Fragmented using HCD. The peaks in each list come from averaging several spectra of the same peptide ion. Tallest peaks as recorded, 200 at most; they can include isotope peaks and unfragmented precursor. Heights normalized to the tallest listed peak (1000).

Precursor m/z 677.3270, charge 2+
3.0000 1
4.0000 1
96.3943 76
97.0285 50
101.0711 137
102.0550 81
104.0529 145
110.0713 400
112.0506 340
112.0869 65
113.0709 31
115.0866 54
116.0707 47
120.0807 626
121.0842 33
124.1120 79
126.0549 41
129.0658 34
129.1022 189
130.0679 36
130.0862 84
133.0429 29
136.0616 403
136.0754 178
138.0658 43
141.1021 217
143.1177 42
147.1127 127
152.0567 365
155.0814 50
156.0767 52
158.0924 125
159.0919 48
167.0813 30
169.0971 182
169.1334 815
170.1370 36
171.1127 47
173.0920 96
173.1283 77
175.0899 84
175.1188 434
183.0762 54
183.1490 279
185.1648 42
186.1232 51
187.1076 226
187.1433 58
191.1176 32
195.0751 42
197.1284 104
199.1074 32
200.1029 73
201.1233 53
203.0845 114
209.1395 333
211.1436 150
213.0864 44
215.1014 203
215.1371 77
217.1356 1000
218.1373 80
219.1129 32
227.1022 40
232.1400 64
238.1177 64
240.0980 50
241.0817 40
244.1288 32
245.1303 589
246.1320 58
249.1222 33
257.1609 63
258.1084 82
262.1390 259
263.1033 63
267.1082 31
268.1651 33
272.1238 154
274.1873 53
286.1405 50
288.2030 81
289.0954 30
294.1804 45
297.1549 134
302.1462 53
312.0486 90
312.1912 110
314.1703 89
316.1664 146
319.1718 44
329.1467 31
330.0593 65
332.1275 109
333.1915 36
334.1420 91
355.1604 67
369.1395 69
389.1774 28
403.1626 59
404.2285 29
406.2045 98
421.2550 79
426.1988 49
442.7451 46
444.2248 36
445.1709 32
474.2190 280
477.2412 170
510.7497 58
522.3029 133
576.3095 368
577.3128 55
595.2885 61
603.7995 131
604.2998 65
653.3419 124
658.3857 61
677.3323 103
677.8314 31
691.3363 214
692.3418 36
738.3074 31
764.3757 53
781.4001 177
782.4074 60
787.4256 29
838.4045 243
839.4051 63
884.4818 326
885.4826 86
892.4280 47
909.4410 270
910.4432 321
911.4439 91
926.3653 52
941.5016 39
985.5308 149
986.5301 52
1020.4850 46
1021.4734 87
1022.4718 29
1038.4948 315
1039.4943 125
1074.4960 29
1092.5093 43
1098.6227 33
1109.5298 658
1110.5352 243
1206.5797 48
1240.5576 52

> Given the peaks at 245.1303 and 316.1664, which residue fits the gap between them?
The peaks are 71.0361 apart, matching alanine (A) with residue mass 71.0371.

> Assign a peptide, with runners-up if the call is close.
1. IMAEAFDVASSGR: near certain, 99%

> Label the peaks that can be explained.
175.1188 y1
232.1400 y2
319.1718 y3
406.2045 y4
477.2412 y5
576.3095 y6
691.3363 y7
838.4045 y8
909.4410 y9
1109.5298 y11
1240.5576 y12
245.1303 b2
316.1664 b3
158.0924 y1-NH3
302.1462 y3-NH3
389.1774 y4-NH3
217.1356 a2
677.3323 prec++
272.1238 int AEA
286.1405 int DVA
332.1275 int MAE
334.1420 int AFD
403.1626 int MAEA
102.0550 Imm-E
104.0529 Imm-M
112.0869 Imm-R-NH3
120.0807 Imm-F
121.0842 Imm-F isotope
218.1373 a2 isotope
246.1320 b2 isotope
577.3128 y6 isotope
677.8314 prec++ isotope
692.3418 y7 isotope
839.4051 y8 isotope
1110.5352 y11 isotope

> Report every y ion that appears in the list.
y1, y2, y3, y4, y5, y6, y7, y8, y9, y11 and y12.

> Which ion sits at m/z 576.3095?
m/z: 576.3095 | Ion: y6 | Description: the last 6 residues (VASSGR), charge 1+

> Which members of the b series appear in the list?
b2 and b3.

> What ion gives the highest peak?
Ion: a2. m/z: 217.1356. Corresponds to the first 2 residues (IM), charge 1+, minus CO.